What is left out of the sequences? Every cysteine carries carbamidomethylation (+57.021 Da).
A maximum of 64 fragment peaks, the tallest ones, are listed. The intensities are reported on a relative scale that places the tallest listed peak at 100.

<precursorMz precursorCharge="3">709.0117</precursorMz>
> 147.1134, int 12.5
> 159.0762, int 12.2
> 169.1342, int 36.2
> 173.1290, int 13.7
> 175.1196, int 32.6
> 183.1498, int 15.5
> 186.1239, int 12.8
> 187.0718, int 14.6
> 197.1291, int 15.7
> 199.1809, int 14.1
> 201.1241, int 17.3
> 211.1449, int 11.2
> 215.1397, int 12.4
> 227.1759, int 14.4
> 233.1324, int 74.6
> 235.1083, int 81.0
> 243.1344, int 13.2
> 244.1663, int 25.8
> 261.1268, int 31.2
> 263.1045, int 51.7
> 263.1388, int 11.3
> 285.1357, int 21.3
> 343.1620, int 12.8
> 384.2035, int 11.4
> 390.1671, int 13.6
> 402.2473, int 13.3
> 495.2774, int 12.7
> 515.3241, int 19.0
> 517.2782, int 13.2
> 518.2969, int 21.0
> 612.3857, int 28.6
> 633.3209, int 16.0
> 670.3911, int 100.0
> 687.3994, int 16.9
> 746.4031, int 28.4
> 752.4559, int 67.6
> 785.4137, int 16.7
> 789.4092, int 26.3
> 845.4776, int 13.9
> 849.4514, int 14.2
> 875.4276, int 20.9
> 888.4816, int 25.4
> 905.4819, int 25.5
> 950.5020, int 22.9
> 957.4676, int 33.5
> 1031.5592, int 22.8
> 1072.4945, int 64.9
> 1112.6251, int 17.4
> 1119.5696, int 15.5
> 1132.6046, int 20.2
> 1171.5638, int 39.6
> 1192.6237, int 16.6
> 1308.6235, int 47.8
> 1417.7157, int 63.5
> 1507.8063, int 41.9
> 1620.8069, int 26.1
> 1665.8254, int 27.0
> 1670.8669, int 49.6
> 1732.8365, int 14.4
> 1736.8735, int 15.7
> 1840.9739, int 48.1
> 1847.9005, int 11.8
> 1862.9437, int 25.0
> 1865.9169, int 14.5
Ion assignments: 147.1134 (y1), 518.2969 (y5), 633.3209 (y6), 746.4031 (y7), 845.4776 (y8), 1031.5592 (y9), 1132.6046 (y10), 1620.8069 (y14), 875.4276 (y15^2), 1862.9437 (y16), 263.1045 (b2), 1732.8365 (y15-NH3), 235.1083 (a2)
Best candidate: DFLEYTSHTWVLDGEGKK
Confidence in the match: 99%
Alternative assignments: none
Mods: none
Chemical formula: C97H141N23O31
Precursor mass error: -1.5 ppm
From protein: Ferric nitrobindin-like protein (SRIMR7_16630, A0ABY3Z210)
Protein positions: 50-67
Species: Streptomyces rimosus
Observed mass: 2124.013 Da

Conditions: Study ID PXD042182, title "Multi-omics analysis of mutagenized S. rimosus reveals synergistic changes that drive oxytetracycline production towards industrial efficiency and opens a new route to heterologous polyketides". The sample originates from Streptomyces rimosus subsp. rimosus. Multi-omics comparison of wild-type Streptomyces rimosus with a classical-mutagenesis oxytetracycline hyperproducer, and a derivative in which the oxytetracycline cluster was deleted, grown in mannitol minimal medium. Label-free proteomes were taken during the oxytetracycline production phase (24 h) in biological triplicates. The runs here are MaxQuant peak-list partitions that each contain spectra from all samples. Sample conditions: material: cells. Proteolytic enzyme: trypsin. Recorded on Q Exactive HF. Note that fragments of known charge are reported as if singly charged.